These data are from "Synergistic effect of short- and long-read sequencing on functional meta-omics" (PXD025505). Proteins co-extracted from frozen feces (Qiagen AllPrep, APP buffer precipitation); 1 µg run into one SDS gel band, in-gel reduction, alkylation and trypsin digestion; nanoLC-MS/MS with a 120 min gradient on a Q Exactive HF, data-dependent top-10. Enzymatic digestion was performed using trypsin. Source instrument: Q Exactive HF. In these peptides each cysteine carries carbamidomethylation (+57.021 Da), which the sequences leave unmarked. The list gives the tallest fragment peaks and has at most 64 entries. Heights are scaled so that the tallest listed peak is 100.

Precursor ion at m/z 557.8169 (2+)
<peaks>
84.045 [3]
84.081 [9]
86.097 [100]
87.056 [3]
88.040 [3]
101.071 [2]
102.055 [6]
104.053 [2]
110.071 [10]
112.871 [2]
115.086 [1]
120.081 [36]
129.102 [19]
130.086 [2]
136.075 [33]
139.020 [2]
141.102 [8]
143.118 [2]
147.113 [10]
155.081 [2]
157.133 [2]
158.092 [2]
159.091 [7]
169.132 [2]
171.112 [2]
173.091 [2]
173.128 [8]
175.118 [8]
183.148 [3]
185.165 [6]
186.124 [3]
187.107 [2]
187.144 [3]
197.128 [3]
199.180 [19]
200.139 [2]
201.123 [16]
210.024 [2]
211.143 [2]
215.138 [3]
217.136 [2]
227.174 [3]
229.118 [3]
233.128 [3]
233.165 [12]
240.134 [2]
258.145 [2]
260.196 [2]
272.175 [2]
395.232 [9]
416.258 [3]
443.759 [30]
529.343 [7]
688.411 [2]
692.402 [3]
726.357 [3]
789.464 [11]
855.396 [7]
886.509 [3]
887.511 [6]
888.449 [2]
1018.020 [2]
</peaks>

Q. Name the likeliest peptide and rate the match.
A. DIPPYIIAGR
ID confidence: 0.99

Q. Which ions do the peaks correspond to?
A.
mz,ion
86.097,immonium L/I
88.040,a1
136.075,immonium Y
158.092,y1-NH3
175.118,y1
183.148,internal IP-CO
199.180,internal II-CO
201.123,a2
211.143,internal IP
227.174,internal II
229.118,b2
395.232,y7 2+
416.258,y4
443.759,y8 2+
529.343,y5
692.402,y6
789.464,y7
886.509,y8

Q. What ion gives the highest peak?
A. Peak at m/z 86.097, assigned immonium L/I: the immonium ion of leucine or isoleucine.

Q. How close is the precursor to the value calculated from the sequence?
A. The computed m/z is 557.8164; the error is therefore +0.9 ppm.